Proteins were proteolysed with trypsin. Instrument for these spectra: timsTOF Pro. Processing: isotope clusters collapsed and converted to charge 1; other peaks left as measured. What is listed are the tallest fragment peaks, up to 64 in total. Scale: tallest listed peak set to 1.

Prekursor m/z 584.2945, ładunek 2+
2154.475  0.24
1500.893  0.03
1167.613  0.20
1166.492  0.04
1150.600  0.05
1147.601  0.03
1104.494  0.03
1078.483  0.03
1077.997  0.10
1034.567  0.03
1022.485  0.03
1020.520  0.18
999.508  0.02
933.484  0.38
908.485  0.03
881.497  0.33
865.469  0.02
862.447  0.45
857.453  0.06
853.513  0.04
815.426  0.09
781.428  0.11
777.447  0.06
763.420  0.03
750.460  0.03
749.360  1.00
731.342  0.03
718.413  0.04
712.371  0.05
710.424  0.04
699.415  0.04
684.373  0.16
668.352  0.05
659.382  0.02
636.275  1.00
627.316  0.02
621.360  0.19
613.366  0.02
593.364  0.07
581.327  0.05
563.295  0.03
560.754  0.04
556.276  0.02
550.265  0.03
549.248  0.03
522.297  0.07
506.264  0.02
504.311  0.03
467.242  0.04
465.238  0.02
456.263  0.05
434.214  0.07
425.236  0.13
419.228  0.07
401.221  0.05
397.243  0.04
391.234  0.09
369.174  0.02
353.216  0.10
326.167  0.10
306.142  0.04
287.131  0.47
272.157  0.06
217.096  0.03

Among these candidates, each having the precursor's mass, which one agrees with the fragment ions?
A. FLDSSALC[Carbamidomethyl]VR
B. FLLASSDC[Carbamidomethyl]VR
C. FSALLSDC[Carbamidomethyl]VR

(C)
How many b and y ions does each candidate match? 2 for A, 4 for B and 10 for C.

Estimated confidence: 99%
Peaks accounted for: 217.096 is b2-H2O | 272.157 is internal SAL | 306.142 is b3 | 391.234 is a4 | 401.221 is b4-H2O | 419.228 is b4 | 434.214 is y3 | 467.242 is y8²⁺ | 549.248 is y4 | 636.275 is y5 | 731.342 is y6-H2O | 749.360 is y6 | 862.447 is y7 | 933.484 is y8 | 1020.520 is y9